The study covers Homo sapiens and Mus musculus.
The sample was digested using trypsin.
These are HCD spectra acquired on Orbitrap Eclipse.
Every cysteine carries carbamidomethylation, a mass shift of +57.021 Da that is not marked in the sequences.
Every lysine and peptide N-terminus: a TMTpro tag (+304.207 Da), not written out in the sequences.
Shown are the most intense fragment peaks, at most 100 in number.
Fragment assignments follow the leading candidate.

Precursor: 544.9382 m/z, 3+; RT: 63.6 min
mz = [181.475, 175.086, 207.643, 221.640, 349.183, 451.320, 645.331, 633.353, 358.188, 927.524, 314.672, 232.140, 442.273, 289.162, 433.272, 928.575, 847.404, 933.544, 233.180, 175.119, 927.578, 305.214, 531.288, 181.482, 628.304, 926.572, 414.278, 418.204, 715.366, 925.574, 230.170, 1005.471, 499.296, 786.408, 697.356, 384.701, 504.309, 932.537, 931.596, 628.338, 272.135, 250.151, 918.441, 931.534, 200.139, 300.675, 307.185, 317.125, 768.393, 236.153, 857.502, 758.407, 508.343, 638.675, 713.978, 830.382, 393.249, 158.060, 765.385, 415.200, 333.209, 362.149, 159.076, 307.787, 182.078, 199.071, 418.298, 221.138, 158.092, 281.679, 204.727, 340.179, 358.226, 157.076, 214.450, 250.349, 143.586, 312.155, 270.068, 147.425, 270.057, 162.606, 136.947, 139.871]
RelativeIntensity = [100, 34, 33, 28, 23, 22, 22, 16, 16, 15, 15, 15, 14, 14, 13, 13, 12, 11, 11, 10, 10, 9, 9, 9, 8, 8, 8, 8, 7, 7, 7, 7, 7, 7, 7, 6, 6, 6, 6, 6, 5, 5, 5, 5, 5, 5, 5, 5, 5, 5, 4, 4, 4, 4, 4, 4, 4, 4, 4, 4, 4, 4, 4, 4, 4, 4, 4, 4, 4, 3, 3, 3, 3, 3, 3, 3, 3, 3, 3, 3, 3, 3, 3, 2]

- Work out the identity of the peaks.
  y1 at 175.12, y2 at 289.16, y3 at 418.20, y4 at 531.29, y5 at 645.33, y6 at 847.40, y7 at 918.44, y8 at 1005.47, b1 at 442.27, b1^2 at 221.64, b2 at 499.30, b2^2 at 250.15, b3 at 628.34, b3^2 at 314.67, b4 at 715.37, b4^2 at 358.19, b5 at 786.41, y1-17 at 158.09, y2-17 at 272.14, y5-17 at 628.30, y6-17 at 830.38, y6-18^2 at 415.20, b4-18 at 697.36, b4-18^2 at 349.18, b5-18 at 768.39, b5-18^2 at 384.70, a1 at 414.28, a5 at 758.41, cleaved tag at 305.21

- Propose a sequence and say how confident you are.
  HGESAW[+15.9949]NLENR (probable, 90%)

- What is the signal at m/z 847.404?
  The annotation at m/z 847.404 is y6, which stands for the last 6 residues (WNLENR), charge 1+.

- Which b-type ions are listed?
  b1, b2, b3, b4 and b5.

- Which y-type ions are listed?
  y1, y2, y3, y4, y5, y6, y7 and y8.